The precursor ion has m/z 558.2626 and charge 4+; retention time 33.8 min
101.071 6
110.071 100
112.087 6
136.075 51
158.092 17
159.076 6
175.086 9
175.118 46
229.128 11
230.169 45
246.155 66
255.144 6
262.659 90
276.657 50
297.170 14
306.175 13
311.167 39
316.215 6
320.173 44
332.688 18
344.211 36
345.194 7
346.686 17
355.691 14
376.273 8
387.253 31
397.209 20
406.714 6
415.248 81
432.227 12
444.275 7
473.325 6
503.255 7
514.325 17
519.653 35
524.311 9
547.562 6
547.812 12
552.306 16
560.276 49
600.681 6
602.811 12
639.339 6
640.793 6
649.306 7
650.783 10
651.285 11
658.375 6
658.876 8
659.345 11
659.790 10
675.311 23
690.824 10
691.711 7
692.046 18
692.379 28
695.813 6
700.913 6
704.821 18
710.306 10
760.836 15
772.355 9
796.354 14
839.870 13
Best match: unknown
Observed mass: 2229.021 Da

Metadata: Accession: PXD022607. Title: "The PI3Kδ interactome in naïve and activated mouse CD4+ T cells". Species of origin: Mus musculus. Sample details: material: CD4+ T cell blasts; extract: streptavidin affinity purification; mixed: p110δ-AviTag vs control pull-down, unstimulated vs TCR-stimulated. Proteins were subjected to digestion with trypsin. Instrument: Q Exactive Plus, HCD.